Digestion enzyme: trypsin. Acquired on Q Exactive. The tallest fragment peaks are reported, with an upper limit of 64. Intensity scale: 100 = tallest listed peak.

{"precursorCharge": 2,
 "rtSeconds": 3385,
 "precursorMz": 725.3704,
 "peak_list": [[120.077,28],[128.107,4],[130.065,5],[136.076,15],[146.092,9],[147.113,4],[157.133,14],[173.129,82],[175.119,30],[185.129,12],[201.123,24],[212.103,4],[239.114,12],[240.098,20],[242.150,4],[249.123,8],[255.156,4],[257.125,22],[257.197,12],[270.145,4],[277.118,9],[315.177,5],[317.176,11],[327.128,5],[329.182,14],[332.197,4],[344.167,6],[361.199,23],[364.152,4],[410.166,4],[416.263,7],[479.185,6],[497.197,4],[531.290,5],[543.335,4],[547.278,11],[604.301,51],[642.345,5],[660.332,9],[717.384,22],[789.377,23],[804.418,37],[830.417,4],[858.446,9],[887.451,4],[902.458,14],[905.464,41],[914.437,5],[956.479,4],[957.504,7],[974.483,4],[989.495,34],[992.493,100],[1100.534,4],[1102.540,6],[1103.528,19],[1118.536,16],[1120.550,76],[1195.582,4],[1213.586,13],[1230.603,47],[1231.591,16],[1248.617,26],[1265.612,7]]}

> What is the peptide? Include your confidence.
ALFESIEEDQIR
Confidence: 0.99

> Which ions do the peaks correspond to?
y8 (989.50), y1 (175.12), y6 (789.38), y9 (1118.54), y7 (902.46), a2 (157.13), b2 (185.13), y5 (660.33), y3 (416.26), y10 (1265.61), y4 (531.29), y9-H2O (1100.53), b3 (332.20)

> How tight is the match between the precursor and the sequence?
That is an error of +7.9 ppm, since the calculated m/z is 725.3646.

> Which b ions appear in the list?
b2 and b3.

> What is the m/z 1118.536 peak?
m/z 1118.536 is assigned as y9, that is, the last 9 residues (ESIEEDQIR), charge 1+.